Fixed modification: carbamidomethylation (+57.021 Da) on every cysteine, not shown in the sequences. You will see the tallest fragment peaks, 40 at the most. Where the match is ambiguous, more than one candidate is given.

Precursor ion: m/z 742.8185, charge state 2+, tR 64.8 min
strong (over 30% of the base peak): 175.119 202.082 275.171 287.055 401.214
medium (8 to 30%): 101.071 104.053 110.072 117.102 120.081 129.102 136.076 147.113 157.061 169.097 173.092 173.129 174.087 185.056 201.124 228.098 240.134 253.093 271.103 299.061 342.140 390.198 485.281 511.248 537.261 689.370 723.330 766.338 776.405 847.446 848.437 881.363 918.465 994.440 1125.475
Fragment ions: {"y1": 147.11, "y3": 275.17, "y4": 390.20, "y5": 537.26, "y8": 766.34, "y9": 881.36, "y10": 994.44, "b2": 202.08, "y1-H2O": 129.10, "y2-NH3": 201.12, "b2-NH3": 185.06, "b3-H2O": 271.10, "b4-H2O": 342.14, "a2": 174.09, "immonium M": 104.05, "immonium F": 120.08}
Likeliest peptide: NSSAMIDGGDFDGAK
Posterior probability: 99%
Lower-ranked matches: none close
Mods: none | Precursor mass error: -1.7 ppm | Intensity explained: 41% | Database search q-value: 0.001 | Neutral mass: 1483.622 Da | Order not fixed by the main ion series: N1-S2, S3-M5, G8-D10, G13-A14

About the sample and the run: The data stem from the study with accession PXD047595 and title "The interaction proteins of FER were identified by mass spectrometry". Organism(s): Arabidopsis thaliana. Proteins were proteolysed with trypsin. The mass spectrometer used was Q Exactive Plus, with HCD as the fragmentation method.